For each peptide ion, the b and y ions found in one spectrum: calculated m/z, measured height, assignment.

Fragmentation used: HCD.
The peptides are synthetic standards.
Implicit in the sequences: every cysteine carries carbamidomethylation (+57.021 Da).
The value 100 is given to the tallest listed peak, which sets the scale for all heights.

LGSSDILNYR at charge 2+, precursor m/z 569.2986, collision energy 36
171.113 46 b2
175.119 19 y1
258.145 10 b3
338.182 16 y2
452.225 37 y3
460.204 9 b5
565.309 93 y4
573.288 2 b6
678.393 86 y5
793.420 50 y6
880.452 40 y7
967.484 47 y8
1024.506 100 y9

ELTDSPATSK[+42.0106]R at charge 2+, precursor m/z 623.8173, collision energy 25
175.119 9 y1
243.134 19 b2
344.182 5 b3
345.224 4 y2
351.201 17 y6++
394.717 11 y7++
432.257 14 y3
452.230 1 y8++
459.209 5 b4
502.754 13 y9++
533.304 16 y4
546.241 12 b5
559.296 3 y10++
604.341 9 y5
701.394 100 y6
788.426 27 y7
903.453 21 y8
1004.501 31 y9

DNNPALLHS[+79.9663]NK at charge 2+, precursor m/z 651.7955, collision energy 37
147.113 7 y1
230.077 100 b2
261.156 14 y2
344.120 20 b3
441.173 5 b4
480.239 8 y8++
512.210 10 b5
678.297 8 y5
791.381 6 y6
959.471 17 y8

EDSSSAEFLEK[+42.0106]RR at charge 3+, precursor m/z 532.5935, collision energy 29
175.119 2 y1
245.077 4 b2
251.166 3 y3++
315.688 2 y4++
445.764 15 y6++
510.285 22 y7++
545.804 60 y8++
589.320 100 y9++
632.836 55 y10++
676.352 57 y11++
733.865 15 y12++